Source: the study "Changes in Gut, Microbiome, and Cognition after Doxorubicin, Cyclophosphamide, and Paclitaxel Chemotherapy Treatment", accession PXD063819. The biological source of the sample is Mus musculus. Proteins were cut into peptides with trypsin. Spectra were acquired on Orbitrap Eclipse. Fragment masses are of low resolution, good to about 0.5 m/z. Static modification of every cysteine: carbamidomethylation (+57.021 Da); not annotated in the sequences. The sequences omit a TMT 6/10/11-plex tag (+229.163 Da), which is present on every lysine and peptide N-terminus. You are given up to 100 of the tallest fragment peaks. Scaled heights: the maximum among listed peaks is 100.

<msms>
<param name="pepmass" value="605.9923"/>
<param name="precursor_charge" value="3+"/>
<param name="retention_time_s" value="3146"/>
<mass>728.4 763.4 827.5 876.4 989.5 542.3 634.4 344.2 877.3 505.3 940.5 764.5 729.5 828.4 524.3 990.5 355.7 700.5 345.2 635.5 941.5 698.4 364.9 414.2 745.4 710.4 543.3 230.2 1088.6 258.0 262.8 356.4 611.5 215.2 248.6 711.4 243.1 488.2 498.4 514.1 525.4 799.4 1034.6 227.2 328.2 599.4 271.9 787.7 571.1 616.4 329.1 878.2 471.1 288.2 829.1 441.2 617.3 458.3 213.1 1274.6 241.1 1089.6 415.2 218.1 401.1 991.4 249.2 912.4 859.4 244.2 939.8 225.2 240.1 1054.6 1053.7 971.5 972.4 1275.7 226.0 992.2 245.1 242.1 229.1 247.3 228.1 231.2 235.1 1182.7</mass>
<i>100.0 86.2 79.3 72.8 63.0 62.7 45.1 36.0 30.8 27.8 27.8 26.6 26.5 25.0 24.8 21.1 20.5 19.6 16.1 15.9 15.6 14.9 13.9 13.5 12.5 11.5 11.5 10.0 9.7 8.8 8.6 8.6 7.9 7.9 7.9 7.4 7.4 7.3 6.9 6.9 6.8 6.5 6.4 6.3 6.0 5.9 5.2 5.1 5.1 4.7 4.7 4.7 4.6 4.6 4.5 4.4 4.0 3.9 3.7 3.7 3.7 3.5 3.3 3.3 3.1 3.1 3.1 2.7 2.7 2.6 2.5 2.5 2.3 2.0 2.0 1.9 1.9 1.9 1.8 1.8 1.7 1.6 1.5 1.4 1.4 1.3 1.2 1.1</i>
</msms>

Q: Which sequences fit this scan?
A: NPTWVLLEECGLR - very strong, 99%

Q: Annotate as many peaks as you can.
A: 288.2 y2, 345.2 y3, 505.3 y4, 634.4 y5, 763.4 y6, 876.4 y7, 989.5 y8, 1088.6 y9, 1274.6 y10, 344.2 b1, 441.2 b2, 542.3 b3, 728.4 b4, 364.9 b4 2+, 827.5 b5, 414.2 b5 2+, 940.5 b6, 1053.7 b7, 1182.7 b8, 328.2 y3-NH3, 488.2 y4-NH3, 616.4 y5-H2O, 745.4 y6-H2O, 859.4 y7-NH3, 524.3 b3-H2O, 710.4 b4-H2O, 700.5 a4, 543.3 b3 13C, 635.5 y5 13C, 729.5 b4 13C, 764.5 y6 13C, 828.4 b5 13C, 877.3 y7 13C, 941.5 b6 13C, 990.5 y8 13C, 1089.6 y9 13C, 1275.7 y10 13C

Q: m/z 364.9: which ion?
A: m/z 364.9 represents b4 2+, namely the first 4 residues (NPTW), charge 2+.

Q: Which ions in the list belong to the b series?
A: b1, b2, b3, b4, b5, b6, b7 and b8.

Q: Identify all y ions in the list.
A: y2, y3, y4, y5, y6, y7, y8, y9 and y10.

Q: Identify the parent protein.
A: Gasdermin-D (Gsdmd, Q9D8T2), residues 439 to 451.